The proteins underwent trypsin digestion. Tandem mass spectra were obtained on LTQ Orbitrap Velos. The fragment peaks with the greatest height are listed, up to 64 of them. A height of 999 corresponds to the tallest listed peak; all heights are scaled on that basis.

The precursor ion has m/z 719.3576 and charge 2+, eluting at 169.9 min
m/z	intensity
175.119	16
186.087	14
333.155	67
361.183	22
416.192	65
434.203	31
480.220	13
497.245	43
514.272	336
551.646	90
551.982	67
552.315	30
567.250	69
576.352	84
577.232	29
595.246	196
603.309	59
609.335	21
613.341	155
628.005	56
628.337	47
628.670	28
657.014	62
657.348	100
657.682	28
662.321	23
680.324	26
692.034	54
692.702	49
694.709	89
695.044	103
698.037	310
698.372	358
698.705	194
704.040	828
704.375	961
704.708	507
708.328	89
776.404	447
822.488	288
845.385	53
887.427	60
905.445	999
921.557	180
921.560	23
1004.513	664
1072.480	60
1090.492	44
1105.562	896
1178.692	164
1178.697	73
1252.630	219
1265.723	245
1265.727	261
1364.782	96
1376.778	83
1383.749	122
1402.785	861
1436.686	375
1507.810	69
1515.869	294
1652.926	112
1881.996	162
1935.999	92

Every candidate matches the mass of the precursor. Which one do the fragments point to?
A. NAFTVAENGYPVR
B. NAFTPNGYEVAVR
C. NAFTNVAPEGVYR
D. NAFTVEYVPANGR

D (NAFTVEYVPANGR). Series b and y, matched ions: 8 for A, 7 for B, 7 for C and 11 for D.

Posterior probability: 99%
Fragment matches: 905.45 (y8) | 1105.56 (y10) | 1004.51 (y9) | 776.40 (y7) | 514.27 (y5) | 1252.63 (y11) | 613.34 (y6) | 333.16 (b3) | 416.19 (b4-H2O) | 887.43 (y8-H2O) | 497.25 (y5-NH3) | 434.20 (b4) | 175.12 (y1) | 186.09 (b2)